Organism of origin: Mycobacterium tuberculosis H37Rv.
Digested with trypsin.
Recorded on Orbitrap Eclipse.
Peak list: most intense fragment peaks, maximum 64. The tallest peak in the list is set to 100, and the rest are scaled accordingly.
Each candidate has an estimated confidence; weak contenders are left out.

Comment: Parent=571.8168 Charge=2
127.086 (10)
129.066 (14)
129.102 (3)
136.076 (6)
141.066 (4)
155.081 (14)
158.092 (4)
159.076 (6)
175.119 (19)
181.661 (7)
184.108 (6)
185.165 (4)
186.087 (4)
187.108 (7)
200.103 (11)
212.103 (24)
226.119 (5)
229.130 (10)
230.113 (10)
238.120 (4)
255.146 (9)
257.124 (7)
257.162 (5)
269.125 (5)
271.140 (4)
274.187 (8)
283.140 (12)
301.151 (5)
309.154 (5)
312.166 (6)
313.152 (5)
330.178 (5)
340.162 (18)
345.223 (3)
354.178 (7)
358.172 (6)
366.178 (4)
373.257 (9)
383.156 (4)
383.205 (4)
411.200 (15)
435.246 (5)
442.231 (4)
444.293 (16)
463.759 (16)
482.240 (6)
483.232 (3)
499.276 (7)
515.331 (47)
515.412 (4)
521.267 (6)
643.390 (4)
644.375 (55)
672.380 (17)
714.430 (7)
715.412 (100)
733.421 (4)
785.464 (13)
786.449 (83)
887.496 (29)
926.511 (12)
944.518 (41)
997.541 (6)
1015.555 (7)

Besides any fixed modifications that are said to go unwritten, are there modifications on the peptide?
No reportable modification.

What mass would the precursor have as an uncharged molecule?
The calculation (m/z − 1.00728) × 2 returns 1141.619 Da.

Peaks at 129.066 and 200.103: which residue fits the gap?
The residue mass of alanine (A) is 71.037, which matches the gap of 71.037.

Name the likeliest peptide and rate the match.
1. GAAGTAAQAAVVR 99%

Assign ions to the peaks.
175.119 (y1+); 274.187 (y2+); 373.257 (y3+); 444.293 (y4+); 515.331 (y5+); 643.390 (y6+); 714.430 (y7+); 785.464 (y8+); 129.066 (b2+); 200.103 (b3+); 257.124 (b4+); 358.172 (b5+); 158.092 (y1-NH3+); 257.162 (y2-NH3+); 435.246 (y9-NH3++); 926.511 (y10-NH3+); 463.759 (y10-NH3++); 997.541 (y11-NH3+); 499.276 (y11-NH3++); 340.162 (b5-H2O+); 411.200 (b6-H2O+); 482.240 (b7-H2O+); 229.130 (a4+); 330.178 (a5+); 212.103 (AGT-H2O internal); 230.113 (AGT internal); 271.140 (AAQ internal); 301.151 (AAGT internal)

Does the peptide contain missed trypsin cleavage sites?
Count: 0.

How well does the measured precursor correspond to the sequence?
Referenced to the computed m/z of 571.8175, the error is -1.2 ppm.

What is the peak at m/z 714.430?
Assignment for m/z 714.430: y7+, i.e. the last 7 residues (AQAAVVR), charge 1+.